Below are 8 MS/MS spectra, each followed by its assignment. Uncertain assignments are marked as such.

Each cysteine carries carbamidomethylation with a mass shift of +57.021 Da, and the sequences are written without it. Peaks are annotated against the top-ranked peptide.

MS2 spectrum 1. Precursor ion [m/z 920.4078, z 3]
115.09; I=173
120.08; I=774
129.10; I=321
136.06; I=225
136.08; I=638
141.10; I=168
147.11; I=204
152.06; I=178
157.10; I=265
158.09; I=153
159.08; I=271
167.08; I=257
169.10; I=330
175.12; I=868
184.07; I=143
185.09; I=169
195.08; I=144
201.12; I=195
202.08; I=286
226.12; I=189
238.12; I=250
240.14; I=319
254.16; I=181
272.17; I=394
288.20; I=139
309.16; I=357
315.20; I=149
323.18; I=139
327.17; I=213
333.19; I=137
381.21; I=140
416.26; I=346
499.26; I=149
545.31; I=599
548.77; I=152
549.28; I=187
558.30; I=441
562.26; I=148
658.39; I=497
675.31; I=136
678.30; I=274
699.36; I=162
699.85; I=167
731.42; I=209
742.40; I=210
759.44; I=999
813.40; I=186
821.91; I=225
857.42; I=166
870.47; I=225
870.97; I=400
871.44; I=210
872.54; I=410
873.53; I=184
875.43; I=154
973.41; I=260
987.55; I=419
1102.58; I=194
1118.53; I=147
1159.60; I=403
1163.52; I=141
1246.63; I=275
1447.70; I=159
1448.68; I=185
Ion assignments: nothing assigned
Suggested sequence: unassigned

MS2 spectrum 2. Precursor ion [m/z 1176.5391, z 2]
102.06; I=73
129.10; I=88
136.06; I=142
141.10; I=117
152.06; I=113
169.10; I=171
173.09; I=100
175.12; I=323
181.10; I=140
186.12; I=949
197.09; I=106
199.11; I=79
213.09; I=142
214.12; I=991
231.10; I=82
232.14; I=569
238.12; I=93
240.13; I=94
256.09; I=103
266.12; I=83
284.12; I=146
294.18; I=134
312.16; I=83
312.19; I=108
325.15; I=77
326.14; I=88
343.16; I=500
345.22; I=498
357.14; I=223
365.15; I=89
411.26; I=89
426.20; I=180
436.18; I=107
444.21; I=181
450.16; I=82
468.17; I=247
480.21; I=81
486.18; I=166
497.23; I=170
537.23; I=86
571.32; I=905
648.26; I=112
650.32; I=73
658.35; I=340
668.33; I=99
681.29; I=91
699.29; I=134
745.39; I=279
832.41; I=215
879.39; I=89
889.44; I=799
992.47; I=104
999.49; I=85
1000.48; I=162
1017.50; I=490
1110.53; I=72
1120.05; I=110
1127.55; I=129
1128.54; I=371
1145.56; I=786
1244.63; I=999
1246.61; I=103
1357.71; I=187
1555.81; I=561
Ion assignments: 175.12 (y1 +R), 232.14 (y2 +G), 345.22 (y3 +L), 571.32 (y5 +PE), 658.35 (y6 +S), 745.39 (y7 +S), 832.41 (y8 +S), 889.44 (y9 +G), 1017.50 (y10 +Q), 1145.56 (y11 +Q), 1244.63 (y12 +V), 1357.71 (y13 +I), 1555.81 (y15 +PT), 214.12 (b2 +NV), 343.16 (b3 +E), 444.21 (b4 +T), 999.49 (y10-H2O), 1128.54 (y11-NH3), 197.09 (b2-NH3), 325.15 (b3-H2O), 326.14 (b3-NH3), 426.20 (b4-H2O), 497.23 (b5-H2O), 699.29 (b7-H3PO4), 186.12 (a2), 1127.55 (parent-H3PO4++), 173.09 (int. TA), 181.10 (int. PT-H2O), 199.11 (int. PT), 213.09 (int. DP), 231.10 (int. ET), 294.18 (int. PTI-H2O), 312.19 (int. PTI), 411.26 (int. PTIV), 102.06 (imm. E)
Suggested sequence: NVETAS[Phospho]DPTIVQQGSSSPELGR
Est. probability: 0.95
Chemical formula: C93H155N28O41P
Bonds covered: 16 of 21

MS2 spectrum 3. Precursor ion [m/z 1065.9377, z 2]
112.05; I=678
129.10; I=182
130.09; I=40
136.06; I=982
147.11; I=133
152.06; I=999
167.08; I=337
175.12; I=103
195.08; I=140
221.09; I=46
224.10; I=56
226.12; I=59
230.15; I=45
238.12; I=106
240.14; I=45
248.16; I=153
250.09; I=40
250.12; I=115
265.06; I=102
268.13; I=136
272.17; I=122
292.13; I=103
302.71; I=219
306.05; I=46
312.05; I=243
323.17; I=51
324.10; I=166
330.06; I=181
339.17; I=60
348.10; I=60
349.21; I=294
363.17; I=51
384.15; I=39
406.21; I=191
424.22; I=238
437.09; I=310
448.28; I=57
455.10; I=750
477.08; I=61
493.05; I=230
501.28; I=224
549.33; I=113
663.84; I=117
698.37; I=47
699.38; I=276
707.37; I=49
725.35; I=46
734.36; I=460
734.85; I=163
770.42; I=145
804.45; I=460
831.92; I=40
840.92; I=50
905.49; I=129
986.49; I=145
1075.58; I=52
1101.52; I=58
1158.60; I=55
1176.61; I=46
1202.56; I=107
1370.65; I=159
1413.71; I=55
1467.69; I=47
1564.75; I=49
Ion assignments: 147.11 (y1 +K), 248.16 (y2 +T), 349.21 (y3 +T), 448.28 (y4 +V), 549.33 (y5 +T), 804.45 (y8 +PSA), 905.49 (y9 +T), 324.10 (b3 +GVS[Phospho]), 130.09 (y1-NH3), 230.15 (y2-H2O), 1075.58 (y11-H3PO4), 1176.61 (y12-H3PO4), 226.12 (b3-H3PO4), 323.17 (b4-H3PO4), 424.22 (b5-H3PO4), 129.10 (a2)
Suggested sequence: GVS[Phospho]PTPS[Phospho]ATS[Phospho]TTPSATVTTK
Est. probability: 0.40
Lower-ranked matches: GVS[Phospho]PT[Phospho]PSATS[Phospho]TTPSATVTTK (prob. 0.15); GVS[Phospho]PTPS[Phospho]AT[Phospho]STTPSATVTTK (prob. 0.15); GVS[Phospho]PTPS[Phospho]ATST[Phospho]TPSATVTTK (prob. 0.10)
Positional isomers that this scan does not fully resolve.

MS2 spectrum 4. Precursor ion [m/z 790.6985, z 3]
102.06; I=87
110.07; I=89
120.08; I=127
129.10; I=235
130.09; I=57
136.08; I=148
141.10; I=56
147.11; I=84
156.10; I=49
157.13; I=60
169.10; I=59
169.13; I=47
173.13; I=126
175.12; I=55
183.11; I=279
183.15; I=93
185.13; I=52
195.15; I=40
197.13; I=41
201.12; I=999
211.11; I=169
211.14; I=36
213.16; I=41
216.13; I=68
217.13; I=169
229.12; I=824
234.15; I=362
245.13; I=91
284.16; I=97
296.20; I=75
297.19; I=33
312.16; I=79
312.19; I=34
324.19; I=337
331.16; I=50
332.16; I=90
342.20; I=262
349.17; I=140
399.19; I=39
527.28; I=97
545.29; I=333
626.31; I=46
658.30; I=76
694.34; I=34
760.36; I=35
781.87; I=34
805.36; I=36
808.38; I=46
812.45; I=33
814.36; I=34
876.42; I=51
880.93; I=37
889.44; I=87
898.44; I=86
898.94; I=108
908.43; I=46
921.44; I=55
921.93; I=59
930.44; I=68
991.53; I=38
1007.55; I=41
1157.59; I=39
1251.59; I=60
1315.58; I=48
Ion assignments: 147.11 (y1 +K), 234.15 (y2 +S), 349.17 (y3 +D), 545.29 (y5 +PV), 229.12 (b2 +EV), 342.20 (b3 +L), 129.10 (y1-H2O), 130.09 (y1-NH3), 216.13 (y2-H2O), 331.16 (y3-H2O), 527.28 (y5-H2O), 1157.59 (y11-H3PO4), 808.38 (y15-H3PO4++), 930.44 (y17-H3PO4++), 211.11 (b2-H2O), 324.19 (b3-H2O), 102.06 (a1), 201.12 (a2), 141.10 (int. AP-CO), 157.13 (int. LA-CO), 169.10 (int. AP), 169.13 (int. PV-CO), 185.13 (int. LA), 197.13 (int. PV), 213.16 (int. VL), 217.13 (int. PF-CO), 245.13 (int. PF), 312.16 (int. PVD), 332.16 (int. PFS), 399.19 (int. PVDS), 110.07 (imm. H), 120.08 (imm. F)
Suggested sequence: EVLAPFSM[Oxidation]SHTNGRTT[Phospho]PVDSK
Est. probability: 0.65
Lower-ranked matches: EVLAPFSM[Oxidation]SHTNGRT[Phospho]TPVDSK (prob. 0.15); EVLAPFSM[Oxidation]SHT[Phospho]NGRTTPVDSK (prob. 0.10)
Positional isomers that this scan does not fully resolve.

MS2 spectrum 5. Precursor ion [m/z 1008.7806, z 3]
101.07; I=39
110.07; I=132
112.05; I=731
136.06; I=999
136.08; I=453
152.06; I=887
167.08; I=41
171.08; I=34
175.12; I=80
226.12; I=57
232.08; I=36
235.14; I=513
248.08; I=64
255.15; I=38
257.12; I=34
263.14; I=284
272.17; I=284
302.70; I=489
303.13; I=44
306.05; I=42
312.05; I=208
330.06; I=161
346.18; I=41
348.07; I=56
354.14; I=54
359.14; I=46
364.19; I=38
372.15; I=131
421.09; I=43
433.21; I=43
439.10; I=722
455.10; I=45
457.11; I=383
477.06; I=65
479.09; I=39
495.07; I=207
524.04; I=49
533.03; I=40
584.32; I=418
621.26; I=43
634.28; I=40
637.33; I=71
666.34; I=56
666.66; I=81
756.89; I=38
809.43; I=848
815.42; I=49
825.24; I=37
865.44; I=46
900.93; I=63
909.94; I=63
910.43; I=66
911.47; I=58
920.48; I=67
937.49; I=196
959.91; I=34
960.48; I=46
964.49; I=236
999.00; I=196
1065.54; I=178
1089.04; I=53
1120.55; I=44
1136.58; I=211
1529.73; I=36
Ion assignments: 175.12 (y1 +R), 272.17 (y2 +P), 584.32 (y5 +PSQ), 809.43 (y7 +PQ), 937.49 (y8 +Q), 1065.54 (y9 +Q), 1136.58 (y10 +A), 637.33 (y11++ +H), 865.44 (y15++), 964.49 (y17++ +PT), 263.14 (b2 +YV), 364.19 (b3 +T), 255.15 (y2-NH3), 999.00 (y18-H3PO4++), 346.18 (b3-H2O), 433.21 (b4-H2O), 634.28 (b6-H3PO4), 235.14 (a2), 226.12 (int. QP), 257.12 (int. QQ), 303.13 (int. TSN), 101.07 (imm. Q), 110.07 (imm. H), 136.08 (imm. Y)
Suggested sequence: YVTSNS[Phospho]PTS[Phospho]PTTVQQHAQQPQPSQPR
Est. probability: 0.80
Lower-ranked matches: YVTS[Phospho]NSPTS[Phospho]PTTVQQHAQQPQPSQPR (prob. 0.10); YVTSNSPT[Phospho]S[Phospho]PTTVQQHAQQPQPSQPR (prob. 0.05)
Positional isomers that this scan does not fully resolve.

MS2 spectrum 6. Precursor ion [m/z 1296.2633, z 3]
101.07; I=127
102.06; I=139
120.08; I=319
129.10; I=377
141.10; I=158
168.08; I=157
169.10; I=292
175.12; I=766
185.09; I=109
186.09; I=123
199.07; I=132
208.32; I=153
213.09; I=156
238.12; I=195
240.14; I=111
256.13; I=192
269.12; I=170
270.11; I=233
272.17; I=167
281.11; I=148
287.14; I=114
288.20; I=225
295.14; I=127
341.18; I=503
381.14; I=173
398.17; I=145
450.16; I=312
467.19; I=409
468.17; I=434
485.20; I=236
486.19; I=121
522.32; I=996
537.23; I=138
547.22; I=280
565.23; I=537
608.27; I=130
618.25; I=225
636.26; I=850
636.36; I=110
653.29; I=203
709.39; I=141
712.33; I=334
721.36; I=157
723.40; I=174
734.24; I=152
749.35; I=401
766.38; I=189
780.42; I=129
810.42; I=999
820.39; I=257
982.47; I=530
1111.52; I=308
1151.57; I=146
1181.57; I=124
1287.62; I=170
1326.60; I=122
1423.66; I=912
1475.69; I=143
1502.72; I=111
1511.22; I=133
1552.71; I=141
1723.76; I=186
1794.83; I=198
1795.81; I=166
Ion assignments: nothing assigned
Suggested sequence: unassigned

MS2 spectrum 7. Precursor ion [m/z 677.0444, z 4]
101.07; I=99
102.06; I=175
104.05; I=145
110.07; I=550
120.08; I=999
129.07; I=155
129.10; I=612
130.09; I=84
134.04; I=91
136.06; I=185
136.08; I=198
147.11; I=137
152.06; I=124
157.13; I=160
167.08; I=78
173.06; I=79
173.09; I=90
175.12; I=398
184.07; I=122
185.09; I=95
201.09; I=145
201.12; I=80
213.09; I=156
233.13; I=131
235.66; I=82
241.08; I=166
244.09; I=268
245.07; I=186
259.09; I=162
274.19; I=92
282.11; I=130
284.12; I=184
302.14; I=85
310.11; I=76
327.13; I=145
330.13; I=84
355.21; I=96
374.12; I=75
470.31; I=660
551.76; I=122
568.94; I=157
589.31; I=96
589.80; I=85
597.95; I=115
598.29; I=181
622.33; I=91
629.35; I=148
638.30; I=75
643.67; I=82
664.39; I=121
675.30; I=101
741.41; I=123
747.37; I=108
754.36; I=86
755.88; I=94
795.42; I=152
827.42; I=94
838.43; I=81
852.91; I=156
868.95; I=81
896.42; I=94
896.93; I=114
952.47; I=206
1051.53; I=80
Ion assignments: nothing assigned
Suggested sequence: unknown

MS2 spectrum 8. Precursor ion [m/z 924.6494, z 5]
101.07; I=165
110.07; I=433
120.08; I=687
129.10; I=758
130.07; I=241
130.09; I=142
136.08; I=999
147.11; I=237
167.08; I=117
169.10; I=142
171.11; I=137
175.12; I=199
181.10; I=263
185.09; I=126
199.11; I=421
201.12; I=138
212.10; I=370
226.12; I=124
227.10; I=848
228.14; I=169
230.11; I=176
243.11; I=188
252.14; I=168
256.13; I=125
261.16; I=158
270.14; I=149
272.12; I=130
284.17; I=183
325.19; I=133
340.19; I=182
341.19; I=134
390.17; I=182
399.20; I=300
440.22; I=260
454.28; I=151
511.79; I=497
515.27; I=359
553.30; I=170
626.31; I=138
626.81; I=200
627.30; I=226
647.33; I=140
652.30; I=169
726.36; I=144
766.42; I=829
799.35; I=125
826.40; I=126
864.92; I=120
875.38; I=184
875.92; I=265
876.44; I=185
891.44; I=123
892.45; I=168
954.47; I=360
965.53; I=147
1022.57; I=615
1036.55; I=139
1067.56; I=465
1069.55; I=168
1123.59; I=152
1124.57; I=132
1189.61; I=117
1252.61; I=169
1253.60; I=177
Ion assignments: nothing assigned
Suggested sequence: unknown

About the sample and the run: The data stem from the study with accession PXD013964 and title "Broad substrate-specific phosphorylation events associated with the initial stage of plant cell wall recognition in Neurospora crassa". The sample originates from Neurospora crassa. Measured on Q Exactive.